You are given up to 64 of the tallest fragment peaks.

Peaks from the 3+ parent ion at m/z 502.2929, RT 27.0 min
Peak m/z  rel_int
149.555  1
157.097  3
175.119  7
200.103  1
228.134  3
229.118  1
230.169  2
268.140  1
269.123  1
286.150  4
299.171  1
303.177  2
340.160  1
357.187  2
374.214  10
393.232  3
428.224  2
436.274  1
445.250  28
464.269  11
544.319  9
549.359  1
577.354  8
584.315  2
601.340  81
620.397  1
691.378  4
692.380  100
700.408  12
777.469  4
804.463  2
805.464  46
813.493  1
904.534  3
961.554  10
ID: [TMT6plex]-YAIDLVGVAAQR
How sure: confident, 99%
Modified residues: a TMT 6/10/11-plex tag on the N-terminus | Formula: C65[13C]4H114N17[15N]O19 | Precursor mass error: -2.9 ppm | Matched intensity: 97% | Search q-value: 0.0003 | Protein match: Uncharacterized protein (CTHT_0020030, G0S382) | Residues: 210-221 | Species: Chaetomium thermophilum | Precursor neutral mass: 1503.857 Da | Residues the ladder does not order: none
Fragment ions: 157.097 int VG, 175.119 y1, 200.103 int AQ, 228.134 int GVA, 229.118 int ID, 230.169 intact tag, 286.150 y2-NH3, 299.171 int GVAA, 303.177 y2, 357.187 y3-NH3, 374.214 y3, 393.232 b1, 428.224 y4-NH3, 436.274 a2, 445.250 y4, 464.269 b2, 544.319 y5, 549.359 a3, 577.354 b3, 584.315 y6-NH3, 601.340 y6, 692.380 b4, 700.408 y7, 777.469 a5, 805.464 b5, 813.493 y8, 904.534 b6, 961.554 b7

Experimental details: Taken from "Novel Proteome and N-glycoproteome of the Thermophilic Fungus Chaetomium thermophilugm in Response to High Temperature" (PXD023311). The sample under study is from Thermochaetoides thermophila. Recorded for this sample: strain: CGMCC 3.17990; material: mycelium; medium: CCM medium; time: 3 days growth; temperature: 30, 50 and 55 °C mixed in one TMT set; fraction: 18. For digestion, trypsin was used. Spectra from Q Exactive Plus, fragmentation method HCD.